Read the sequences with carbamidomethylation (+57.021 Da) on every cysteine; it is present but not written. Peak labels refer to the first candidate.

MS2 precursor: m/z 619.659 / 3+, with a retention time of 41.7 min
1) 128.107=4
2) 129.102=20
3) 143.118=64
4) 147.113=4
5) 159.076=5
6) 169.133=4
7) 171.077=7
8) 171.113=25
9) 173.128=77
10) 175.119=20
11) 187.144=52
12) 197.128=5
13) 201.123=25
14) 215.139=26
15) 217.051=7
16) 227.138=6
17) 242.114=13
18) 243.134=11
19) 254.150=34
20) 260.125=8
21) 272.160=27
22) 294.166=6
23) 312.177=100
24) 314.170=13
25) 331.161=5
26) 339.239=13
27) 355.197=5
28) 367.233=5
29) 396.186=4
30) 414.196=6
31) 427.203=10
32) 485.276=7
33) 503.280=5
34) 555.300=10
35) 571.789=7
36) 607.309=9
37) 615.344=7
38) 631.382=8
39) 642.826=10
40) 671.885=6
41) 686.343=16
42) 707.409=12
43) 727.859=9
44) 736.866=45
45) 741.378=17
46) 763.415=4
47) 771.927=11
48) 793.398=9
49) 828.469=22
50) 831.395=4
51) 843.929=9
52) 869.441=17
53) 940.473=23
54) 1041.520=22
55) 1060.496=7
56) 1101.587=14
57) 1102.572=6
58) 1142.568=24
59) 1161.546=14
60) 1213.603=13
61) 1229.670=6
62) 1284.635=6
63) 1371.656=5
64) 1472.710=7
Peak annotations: 175.119: y1, 312.177: y2, 427.203: y3, 555.300: y4, 741.378: y5, 869.441: y6, 940.473: y7, 1041.520: y8, 1142.568: y9, 571.789: y9^2+, 1213.603: y10, 607.309: y10^2+, 1284.635: y11, 642.826: y11^2+, 686.343: y12^2+, 1472.710: y13, 736.866: y13^2+, 793.398: y14^2+, 843.929: y15^2+, 171.113: b2, 272.160: b3, 294.166: y2-H2O, 727.859: y13-H2O^2+, 254.150: b3-H2O, 367.233: b4-H2O, 143.118: a2, 159.076: internal SA, 187.144: internal IT-CO, 197.128: internal IT-H2O, 215.139: internal IT, 242.114: internal TSA-H2O, 260.125: internal TSA, 331.161: internal TSAA
What it could be:
#1 GITITSAATTAQWKDHR | very high
Modifications: none
Calculated mass: 1855.9541 Da
Explained intensity: 65%
Bonds covered: 15 of 16
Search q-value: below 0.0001
Source protein: Elongation factor G (fusA, Q8DVV4)
Location: 60-76
Neutral mass: 1855.955 Da
Order not shown by the fragments: G1-I2

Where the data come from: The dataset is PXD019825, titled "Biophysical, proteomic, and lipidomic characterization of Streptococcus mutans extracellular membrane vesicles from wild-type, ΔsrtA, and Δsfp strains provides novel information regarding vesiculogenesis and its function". Taxon: Streptococcus mutans serotype C. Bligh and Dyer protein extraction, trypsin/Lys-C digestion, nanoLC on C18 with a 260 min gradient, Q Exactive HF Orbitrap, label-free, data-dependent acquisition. Recorded for this sample: material: cytoplasmic membrane; medium: Terleckyj defined medium; genotype: wild type. Protease: trypsin. Spectra from Q Exactive HF.